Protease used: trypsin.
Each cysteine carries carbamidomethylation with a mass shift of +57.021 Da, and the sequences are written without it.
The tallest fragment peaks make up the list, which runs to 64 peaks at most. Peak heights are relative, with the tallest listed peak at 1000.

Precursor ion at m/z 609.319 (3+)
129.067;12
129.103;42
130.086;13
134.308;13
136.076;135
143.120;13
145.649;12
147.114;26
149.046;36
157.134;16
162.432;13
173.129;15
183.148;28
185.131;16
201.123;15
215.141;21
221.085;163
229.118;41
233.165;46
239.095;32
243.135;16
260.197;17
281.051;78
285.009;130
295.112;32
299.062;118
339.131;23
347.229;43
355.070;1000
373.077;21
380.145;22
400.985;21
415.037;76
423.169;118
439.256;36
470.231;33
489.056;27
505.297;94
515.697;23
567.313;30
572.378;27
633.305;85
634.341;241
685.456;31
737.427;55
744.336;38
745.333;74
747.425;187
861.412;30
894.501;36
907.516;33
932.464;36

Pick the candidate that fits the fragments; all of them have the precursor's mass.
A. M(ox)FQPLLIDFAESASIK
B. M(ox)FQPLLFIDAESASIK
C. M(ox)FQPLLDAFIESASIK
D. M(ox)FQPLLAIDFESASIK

C

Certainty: secure
Assigned peaks: 129.103 y1-H2O, 130.086 y1-NH3, 147.114 y1, 201.123 y4-NH3 2+, 260.197 y2, 295.112 b2, 347.229 y3, 423.169 b3, 439.256 int PLLD, 505.297 y5, 633.305 b5, 634.341 y6, 747.425 y7, 861.412 b7, 894.501 y8, 932.464 b8